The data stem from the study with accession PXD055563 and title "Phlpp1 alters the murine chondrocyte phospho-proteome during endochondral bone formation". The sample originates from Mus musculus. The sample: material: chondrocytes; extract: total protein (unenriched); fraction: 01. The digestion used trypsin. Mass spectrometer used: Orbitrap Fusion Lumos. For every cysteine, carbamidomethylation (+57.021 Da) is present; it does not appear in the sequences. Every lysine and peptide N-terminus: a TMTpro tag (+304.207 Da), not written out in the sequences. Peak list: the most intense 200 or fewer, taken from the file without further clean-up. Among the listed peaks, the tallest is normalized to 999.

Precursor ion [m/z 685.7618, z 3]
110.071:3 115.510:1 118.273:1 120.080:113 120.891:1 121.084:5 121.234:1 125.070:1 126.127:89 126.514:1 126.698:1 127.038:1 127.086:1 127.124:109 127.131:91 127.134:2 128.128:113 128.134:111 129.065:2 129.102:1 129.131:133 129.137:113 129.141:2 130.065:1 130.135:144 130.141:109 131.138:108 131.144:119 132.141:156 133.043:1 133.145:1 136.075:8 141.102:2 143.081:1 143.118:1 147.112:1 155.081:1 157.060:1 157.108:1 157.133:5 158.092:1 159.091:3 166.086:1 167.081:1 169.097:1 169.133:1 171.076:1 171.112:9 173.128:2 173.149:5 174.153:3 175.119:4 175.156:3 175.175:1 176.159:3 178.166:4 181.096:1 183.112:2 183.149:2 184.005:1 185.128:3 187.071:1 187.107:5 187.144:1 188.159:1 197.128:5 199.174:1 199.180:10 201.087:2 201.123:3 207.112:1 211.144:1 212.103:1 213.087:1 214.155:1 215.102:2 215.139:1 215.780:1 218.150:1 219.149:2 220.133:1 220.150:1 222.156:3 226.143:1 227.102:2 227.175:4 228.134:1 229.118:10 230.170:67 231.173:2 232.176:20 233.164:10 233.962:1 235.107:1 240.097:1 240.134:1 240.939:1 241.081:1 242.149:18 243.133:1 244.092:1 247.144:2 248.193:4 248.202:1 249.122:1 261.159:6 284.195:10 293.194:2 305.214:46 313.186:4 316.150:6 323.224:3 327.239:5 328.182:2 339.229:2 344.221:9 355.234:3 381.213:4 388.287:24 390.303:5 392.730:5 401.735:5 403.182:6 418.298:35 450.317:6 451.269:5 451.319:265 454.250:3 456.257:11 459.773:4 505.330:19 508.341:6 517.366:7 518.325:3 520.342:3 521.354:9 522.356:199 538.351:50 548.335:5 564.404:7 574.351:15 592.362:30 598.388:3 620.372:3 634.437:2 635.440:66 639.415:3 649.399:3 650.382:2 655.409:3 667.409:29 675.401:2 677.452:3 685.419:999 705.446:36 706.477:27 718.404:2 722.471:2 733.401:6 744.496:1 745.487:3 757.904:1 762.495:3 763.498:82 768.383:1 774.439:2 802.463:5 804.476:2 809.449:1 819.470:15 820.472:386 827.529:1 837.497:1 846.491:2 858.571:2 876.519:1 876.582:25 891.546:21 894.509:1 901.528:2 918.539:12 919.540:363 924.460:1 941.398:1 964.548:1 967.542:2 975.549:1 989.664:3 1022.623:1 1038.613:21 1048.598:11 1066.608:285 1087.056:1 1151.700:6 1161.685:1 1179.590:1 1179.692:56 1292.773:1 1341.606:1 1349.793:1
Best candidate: LSSLDVFIIGAIAK - high
Chemical formula: C84[13C]14H165N17[15N]4O25
Monoisotopic mass: 2054.2637 Da
Bonds covered: 13 of 13
From protein: Peroxisomal membrane protein PMP34 (Slc25a17, O70579)
Location: 200-213
Species: Mus musculus
What each peak is:
120.080,Imm-F
121.084,Imm-F isotope
126.127,reporter ion
127.124,reporter ion
127.131,reporter ion
127.134,reporter ion
128.128,reporter ion
128.134,reporter ion
129.065,internal-GA
129.131,reporter ion
129.137,reporter ion
129.141,reporter ion
130.135,reporter ion
130.141,reporter ion
131.138,reporter ion
131.144,reporter ion
132.141,reporter ion
133.145,reporter ion
143.118,internal-IG-CO
157.133,internal-AI-CO
171.112,internal-IG
173.128,internal-SL-CO
183.112,internal-SL-H2O
185.128,internal-AI
187.107,internal-DV-CO
199.180,internal-II-CO
201.123,internal-SL
215.102,internal-DV
219.149,internal-VF-CO
227.175,internal-II
229.118,internal-LD
233.164,internal-FI-CO
242.149,internal-IGA
247.144,internal-VF
261.159,internal-FI
284.195,internal-IIG
305.214,whole tag
313.186,internal-GAIA
316.150,internal-SLD
355.234,internal-IIGA
390.303,a1
403.182,internal-SSLD
418.298,b1
451.319,y1
505.330,b2
522.356,y2
574.351,b3-H2O
592.362,b3
635.440,y3
667.409,y10-NH3++
677.452,a4
705.446,b4
706.477,y4
763.498,y5
802.463,b5-H2O
820.472,b5
876.582,y6
891.546,a6
901.528,b6-H2O
919.540,b6
989.664,y7
1038.613,a7
1048.598,b7-H2O
1066.608,b7
1151.700,a8
1161.685,b8-H2O
1179.692,b8
1292.773,b9
1349.793,b10